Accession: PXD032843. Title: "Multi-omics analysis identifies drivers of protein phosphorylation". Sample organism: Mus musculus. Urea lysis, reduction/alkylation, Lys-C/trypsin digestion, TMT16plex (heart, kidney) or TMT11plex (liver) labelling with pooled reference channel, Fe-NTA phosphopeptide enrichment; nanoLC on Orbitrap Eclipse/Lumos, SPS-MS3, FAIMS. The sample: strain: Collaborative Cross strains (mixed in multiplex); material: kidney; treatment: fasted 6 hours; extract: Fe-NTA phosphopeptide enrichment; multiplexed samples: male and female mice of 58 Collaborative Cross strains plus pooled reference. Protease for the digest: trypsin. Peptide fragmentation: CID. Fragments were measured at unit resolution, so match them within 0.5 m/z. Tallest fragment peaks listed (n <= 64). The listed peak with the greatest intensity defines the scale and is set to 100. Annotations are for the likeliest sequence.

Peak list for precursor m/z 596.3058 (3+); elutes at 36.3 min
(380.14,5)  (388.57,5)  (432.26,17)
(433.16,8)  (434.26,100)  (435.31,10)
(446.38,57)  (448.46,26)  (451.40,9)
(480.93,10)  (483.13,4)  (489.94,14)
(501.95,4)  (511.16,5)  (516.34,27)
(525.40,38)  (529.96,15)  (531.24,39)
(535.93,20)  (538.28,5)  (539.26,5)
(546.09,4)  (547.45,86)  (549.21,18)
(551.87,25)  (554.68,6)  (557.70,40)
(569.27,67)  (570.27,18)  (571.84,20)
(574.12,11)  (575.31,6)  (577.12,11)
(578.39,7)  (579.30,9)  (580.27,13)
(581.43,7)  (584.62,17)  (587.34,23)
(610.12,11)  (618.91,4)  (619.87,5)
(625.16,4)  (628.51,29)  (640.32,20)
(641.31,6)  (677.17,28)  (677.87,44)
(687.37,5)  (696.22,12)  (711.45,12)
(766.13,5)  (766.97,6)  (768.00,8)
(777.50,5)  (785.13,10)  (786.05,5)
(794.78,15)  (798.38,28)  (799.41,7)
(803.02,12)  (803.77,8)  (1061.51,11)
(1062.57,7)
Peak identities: b(1) = 434.26, b(1) 13C = 435.31, y(9)^2 = 448.46, b(7)-H3PO4^2 = 489.94, b(8)-H3PO4^2 = 525.40, b(2) = 531.24, y(5) = 569.27, y(5) 13C = 570.27, b(8)^2 = 574.12, y(11)^2 = 580.27, y(6) = 640.32, y(6) 13C = 641.31, y(13)^2 = 677.17, y(7) = 711.45, y(8) = 798.38, y(8) 13C = 799.41, y(11)-H3PO4 = 1061.51
Rank 1: [+304.2071]-EPPPS[+79.9663]PSAAPSPLR
Est. probability: 98%
Other possibilities: n/a
Modified residues: a TMTpro tag on the N-terminus and phosphorylation on S5
Formula: C70[13C]7H125N18[15N]2O26P
Calculated monoisotopic mass: 1785.8987 Da
Intensity explained: 40%
Backbone bonds with an ion: 8 of 13
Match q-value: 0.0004
Species: Mus musculus